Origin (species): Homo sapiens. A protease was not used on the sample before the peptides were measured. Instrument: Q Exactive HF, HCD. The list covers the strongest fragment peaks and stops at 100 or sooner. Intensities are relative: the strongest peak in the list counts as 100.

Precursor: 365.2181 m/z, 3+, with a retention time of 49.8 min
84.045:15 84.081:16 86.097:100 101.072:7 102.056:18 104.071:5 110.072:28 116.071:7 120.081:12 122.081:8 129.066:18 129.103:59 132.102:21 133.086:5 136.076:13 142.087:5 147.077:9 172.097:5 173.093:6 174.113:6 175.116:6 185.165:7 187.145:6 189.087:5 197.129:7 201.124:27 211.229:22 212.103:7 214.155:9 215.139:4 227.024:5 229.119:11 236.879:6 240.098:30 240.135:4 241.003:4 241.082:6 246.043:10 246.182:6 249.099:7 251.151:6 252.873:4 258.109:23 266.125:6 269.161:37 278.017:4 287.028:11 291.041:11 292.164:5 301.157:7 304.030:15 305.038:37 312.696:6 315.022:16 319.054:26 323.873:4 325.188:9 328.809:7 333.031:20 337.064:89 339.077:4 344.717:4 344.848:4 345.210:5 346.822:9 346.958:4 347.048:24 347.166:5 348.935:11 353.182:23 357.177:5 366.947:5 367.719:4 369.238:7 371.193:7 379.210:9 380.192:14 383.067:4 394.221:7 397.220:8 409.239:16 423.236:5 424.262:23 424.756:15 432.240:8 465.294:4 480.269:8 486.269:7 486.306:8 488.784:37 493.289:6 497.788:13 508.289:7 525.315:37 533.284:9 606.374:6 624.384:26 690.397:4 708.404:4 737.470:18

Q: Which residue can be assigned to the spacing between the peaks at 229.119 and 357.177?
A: Measured gap 128.058 versus residue mass 128.059: a match to glutamine (Q).

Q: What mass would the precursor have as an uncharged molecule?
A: That works out to 1092.632 Da: (m/z − 1.00728) × 3.

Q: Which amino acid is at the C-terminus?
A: Leucine or isoleucine, symbol L/I.

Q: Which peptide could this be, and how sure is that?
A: VEQLVKQHL
Confidence: 0.99
Other candidates: none

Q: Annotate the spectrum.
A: 84.045 is Imm-E-H2O, 84.081 is Imm-K-NH3, 86.097 is Imm-L/I, 101.072 is Imm-Q, 102.056 is Imm-E, 110.072 is Imm-H, 132.102 is y1, 201.124 is a2, 229.119 is b2, 251.151 is y2-H2O, 269.161 is y2, 312.696 is y5++, 353.182 is internal EQL-H2O, 357.177 is b3, 369.238 is y6++, 371.193 is internal EQL, 379.210 is y3-H2O, 380.192 is y3-NH3, 394.221 is internal KQH, 397.220 is y3, 424.756 is y7-NH3++, 488.784 is y8-H2O++, 493.289 is internal VKQH, 497.788 is y8++, 508.289 is y4-NH3, 525.315 is y4, 624.384 is y5, 737.470 is y6

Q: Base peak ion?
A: The signal at m/z 86.097 is annotated Imm-L/I: the immonium ion of leucine or isoleucine.

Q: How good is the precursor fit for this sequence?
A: The calculated value is m/z 365.2170, and the resulting error is +3.0 ppm.

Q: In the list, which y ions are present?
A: y1, y2, y3, y4, y5, y6 and y8.